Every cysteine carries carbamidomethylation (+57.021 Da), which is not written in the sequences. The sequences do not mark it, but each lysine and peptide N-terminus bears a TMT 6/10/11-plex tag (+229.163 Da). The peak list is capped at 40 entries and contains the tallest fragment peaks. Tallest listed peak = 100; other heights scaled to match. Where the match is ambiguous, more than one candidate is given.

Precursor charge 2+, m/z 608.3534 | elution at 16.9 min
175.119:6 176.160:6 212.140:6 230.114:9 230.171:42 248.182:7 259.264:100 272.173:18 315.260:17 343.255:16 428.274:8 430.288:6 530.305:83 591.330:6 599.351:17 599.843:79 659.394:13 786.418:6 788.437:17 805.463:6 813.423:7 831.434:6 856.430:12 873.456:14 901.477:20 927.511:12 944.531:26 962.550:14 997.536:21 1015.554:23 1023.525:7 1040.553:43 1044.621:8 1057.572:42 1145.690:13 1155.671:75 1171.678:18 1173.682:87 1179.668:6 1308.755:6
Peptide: LSGTAERPR
Probability correct: 99%
Alternative assignments: n/a
Calculated monoisotopic mass: 1214.6934 Da
Explained intensity: 34%
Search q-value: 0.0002
Protein match: Large ribosomal subunit protein uL18 (rplR, P46899)
Location: 22-30
Measured neutral mass: 1214.692 Da
What each peak is: y(1) at 175.119, int(GTA) at 230.114, cleaved tag at 230.171, y(2) at 272.173, a(1) at 315.260, b(1) at 343.255, y(3) at 428.274, b(2) at 430.288, precursor-H2O^2+ at 599.351, precursor-NH3^2+ at 599.843, b(5) at 659.394, y(7) at 786.418, b(6) at 788.437, y(8)-NH3 at 856.430, y(8) at 873.456, b(7)-NH3 at 927.511, b(7) at 944.531

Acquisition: organism=Bacillus subtilis PY79. Recorded for this sample: strain: PY79; material: mature spores; extract: high pH reversed-phase peptide fraction; fraction: 4. Proteolysis was carried out with trypsin. Measurements were performed with Orbitrap Fusion as the instrument.